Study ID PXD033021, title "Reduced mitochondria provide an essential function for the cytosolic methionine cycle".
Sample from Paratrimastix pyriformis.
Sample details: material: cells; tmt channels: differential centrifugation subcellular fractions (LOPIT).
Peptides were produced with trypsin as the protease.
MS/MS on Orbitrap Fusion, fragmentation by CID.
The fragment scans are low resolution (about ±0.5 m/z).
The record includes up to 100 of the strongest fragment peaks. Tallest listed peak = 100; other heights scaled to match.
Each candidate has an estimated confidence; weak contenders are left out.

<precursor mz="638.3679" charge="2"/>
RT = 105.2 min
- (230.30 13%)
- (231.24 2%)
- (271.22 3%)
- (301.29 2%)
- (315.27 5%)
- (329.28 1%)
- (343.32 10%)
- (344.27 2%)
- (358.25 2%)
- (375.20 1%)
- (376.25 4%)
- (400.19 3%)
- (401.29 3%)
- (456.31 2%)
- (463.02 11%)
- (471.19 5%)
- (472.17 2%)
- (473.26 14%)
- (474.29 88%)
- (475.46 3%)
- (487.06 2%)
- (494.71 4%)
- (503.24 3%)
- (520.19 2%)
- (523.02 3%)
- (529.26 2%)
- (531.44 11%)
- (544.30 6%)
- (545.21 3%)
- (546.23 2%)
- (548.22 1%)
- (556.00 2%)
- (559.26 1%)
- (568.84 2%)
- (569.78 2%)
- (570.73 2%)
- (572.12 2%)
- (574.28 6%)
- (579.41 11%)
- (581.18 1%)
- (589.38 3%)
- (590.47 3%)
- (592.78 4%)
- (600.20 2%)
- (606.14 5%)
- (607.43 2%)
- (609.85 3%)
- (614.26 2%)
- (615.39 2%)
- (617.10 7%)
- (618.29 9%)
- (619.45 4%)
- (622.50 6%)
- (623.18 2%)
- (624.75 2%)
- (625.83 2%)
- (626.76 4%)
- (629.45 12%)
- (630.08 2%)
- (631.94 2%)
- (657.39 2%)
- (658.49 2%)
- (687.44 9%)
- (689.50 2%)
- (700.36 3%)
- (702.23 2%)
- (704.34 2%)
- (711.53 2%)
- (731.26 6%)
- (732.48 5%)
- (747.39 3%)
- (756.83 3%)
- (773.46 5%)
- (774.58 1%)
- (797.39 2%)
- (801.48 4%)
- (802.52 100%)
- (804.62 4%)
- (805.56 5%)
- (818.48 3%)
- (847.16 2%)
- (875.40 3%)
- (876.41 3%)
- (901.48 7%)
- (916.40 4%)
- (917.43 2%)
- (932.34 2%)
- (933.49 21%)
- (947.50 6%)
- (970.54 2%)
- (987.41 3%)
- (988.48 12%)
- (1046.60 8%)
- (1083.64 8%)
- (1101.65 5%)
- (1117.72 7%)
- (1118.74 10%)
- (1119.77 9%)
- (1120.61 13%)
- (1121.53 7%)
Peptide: (tmt)-LC(cam)AIDVSLR (prob. 99%)
Modifications: a TMT 6/10/11-plex tag on the N-terminus and carbamidomethylation on C2; Calculated monoisotopic mass: 1274.7219 Da; Precursor mass error: -0.5 ppm; Matched intensity: 49%; Bond coverage: 8 of 8; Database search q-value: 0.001; Protein's organism: Paratrimastix pyriformis; Measured neutral mass: 1274.721 Da; Order taken from the database: none
Peak annotations: 802.52 b5, 474.29 y4, 933.49 y8, 988.48 b7, 629.45 parent-H2O^2, 343.32 b1, 687.44 b4, 1083.64 b8-H2O, 901.48 b6, 574.28 b3, 1101.65 b8, 315.27 a1, 773.46 y7, 503.24 b2, 271.22 y2-NH3, 475.46 y4 13C, 589.38 y5, 970.54 b7-H2O, 456.31 y4-H2O, 774.58 y7 13C, 375.20 y3